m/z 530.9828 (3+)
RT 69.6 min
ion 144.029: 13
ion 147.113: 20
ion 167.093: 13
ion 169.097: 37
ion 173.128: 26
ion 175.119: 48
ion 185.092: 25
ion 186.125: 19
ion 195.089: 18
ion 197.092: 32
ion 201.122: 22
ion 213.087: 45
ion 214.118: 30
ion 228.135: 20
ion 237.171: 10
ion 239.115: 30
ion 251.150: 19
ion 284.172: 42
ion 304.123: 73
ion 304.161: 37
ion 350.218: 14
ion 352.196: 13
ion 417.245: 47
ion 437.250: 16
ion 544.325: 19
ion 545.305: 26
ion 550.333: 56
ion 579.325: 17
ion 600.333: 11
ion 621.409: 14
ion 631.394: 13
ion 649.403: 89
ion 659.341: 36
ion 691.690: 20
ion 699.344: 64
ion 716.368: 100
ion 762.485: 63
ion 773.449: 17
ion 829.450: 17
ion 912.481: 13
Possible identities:
- SLVHLVLIGNQIER - confident, 99%
Chemical formula: C71H123N21O20; Monoisotopic mass: 1589.9253 Da; Mass error: +0.8 ppm; Protein's organism: Bos taurus
Matched peaks: 175.119 y1, 304.161 y2, 417.245 y3, 545.305 y4, 659.341 y5, 716.368 y6, 829.450 y7, 201.122 b2, 437.250 b4, 550.333 b5, 649.403 b6, 762.485 b7, 699.344 y6-NH3, 631.394 b6-H2O, 173.128 a2, 621.409 a6, 251.150 int(HL), 350.218 int(LVH)

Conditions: The sample was taken from Bos taurus. Experimental condition: material: anterior pituitary; time: 21 weeks of age. Cleaved with trypsin. Tandem mass spectra were obtained on Q Exactive HF by means of HCD fragmentation.